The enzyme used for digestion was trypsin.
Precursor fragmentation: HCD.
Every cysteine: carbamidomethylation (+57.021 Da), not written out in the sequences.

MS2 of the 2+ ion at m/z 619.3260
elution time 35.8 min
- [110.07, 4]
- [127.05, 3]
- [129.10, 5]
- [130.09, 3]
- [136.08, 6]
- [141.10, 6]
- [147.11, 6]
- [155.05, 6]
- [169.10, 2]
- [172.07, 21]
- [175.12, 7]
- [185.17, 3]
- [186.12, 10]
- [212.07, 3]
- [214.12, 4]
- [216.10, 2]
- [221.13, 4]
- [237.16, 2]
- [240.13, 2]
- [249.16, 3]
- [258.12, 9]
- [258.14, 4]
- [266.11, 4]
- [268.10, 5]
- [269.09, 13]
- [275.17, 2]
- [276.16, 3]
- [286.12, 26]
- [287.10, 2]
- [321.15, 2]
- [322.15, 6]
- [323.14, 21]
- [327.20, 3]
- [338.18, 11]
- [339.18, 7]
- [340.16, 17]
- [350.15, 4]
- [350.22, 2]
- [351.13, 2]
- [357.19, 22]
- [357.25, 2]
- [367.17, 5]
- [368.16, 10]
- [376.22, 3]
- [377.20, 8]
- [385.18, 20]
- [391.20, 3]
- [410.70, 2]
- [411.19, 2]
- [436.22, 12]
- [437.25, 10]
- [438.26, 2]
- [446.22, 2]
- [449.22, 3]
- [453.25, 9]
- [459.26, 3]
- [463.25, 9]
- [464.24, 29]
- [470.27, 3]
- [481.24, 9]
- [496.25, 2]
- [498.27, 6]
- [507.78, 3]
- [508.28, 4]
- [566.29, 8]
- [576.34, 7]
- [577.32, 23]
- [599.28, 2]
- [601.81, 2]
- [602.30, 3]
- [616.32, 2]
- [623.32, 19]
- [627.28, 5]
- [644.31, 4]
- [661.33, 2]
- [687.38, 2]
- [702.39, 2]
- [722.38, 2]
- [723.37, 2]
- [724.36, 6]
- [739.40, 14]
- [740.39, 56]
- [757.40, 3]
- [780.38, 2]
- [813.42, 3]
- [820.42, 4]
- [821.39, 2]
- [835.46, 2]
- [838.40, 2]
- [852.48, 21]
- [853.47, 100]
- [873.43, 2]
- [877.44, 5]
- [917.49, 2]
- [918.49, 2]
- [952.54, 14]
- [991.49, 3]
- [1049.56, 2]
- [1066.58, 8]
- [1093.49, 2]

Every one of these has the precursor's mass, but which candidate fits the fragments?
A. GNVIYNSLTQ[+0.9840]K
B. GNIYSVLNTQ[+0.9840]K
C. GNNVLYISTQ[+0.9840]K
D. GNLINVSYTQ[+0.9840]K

The answer is GNNVLYISTQ[+0.9840]K, option C. Totals of matched b and y ions: 7 for A, 5 for B, 14 for C and 5 for D.

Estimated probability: 0.99
Ion assignments:
m/z 147.11: y1
m/z 276.16: y2
m/z 377.20: y3
m/z 464.24: y4
m/z 577.32: y5
m/z 740.39: y6
m/z 853.47: y7
m/z 952.54: y8
m/z 1066.58: y9
m/z 172.07: b2
m/z 286.12: b3
m/z 385.18: b4
m/z 498.27: b5
m/z 661.33: b6
m/z 129.10: y1-H2O
m/z 130.09: y1-NH3
m/z 258.14: y2-H2O
m/z 446.22: y4-H2O
m/z 722.38: y6-H2O
m/z 835.46: y7-H2O
m/z 1049.56: y9-NH3
m/z 155.05: b2-NH3
m/z 268.10: b3-H2O
m/z 269.09: b3-NH3
m/z 367.17: b4-H2O
m/z 368.16: b4-NH3
m/z 481.24: b5-NH3
m/z 644.31: b6-NH3
m/z 757.40: b7-NH3
m/z 258.12: a3
m/z 357.19: a4
m/z 470.27: a5
m/z 186.12: internal-NV-CO
m/z 214.12: internal-NV
m/z 327.20: internal-NVL
m/z 136.08: imm. Y